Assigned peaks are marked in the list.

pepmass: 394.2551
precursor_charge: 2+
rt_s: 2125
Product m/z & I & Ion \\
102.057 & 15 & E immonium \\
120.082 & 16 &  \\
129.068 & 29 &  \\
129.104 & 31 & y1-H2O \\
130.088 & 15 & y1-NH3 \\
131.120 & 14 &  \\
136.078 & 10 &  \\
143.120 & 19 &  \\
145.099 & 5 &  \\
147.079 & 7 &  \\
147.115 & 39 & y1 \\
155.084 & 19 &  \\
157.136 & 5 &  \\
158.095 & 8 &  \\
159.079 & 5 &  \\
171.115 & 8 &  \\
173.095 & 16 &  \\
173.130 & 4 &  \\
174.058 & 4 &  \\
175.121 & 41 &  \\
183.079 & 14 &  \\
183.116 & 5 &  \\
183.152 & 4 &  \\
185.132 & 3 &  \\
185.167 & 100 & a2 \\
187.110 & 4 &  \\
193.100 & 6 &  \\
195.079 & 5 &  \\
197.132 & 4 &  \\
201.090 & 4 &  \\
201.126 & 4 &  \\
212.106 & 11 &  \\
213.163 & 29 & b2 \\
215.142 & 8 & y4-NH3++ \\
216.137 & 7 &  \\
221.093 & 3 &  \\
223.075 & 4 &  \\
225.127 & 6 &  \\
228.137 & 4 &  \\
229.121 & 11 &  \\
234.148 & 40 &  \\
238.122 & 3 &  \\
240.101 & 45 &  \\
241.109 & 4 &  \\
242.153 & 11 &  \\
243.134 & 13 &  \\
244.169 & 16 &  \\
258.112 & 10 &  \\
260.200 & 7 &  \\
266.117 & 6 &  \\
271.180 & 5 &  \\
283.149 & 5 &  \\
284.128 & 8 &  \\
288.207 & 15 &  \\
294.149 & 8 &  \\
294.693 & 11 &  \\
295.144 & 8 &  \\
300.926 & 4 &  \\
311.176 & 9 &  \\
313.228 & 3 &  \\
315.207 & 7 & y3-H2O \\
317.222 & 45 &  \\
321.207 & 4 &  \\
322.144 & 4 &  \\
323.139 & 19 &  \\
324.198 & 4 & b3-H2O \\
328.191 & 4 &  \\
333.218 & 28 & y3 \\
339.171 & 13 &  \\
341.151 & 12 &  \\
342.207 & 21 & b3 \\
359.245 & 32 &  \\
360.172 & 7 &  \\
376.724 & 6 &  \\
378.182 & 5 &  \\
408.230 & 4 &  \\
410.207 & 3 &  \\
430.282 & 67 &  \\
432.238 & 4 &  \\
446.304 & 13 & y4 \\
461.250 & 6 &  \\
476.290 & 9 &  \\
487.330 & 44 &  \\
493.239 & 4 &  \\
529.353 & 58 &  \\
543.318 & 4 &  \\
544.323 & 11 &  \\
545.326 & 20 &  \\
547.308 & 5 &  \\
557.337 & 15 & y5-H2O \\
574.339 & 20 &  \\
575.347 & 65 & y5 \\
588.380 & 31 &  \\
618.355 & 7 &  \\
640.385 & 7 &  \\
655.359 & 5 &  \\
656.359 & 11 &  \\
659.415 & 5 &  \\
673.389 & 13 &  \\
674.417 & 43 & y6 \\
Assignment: LVELSVK
P(correct): 0.85
Also possible: LVELVSK (0.05)
The order of two neighbouring residues is in doubt.
Formula: C36H66N8O11 | Explained intensity: 30% | Cleavages seen: 5 of 6 | Source protein: Large ribosomal subunit protein uL13 (rplM, A0A2R7ZU51) | Protein positions: 101-107 | Taxon: Carnobacterium divergens

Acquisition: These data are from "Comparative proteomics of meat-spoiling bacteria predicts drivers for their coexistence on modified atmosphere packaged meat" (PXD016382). Sample conditions: material: bacterial cells; medium: meat simulation medium; time: exponential growth phase. Peptides were produced with trypsin as the protease. For these measurements the instrument was Q Exactive HF-X and fragmentation was done by HCD.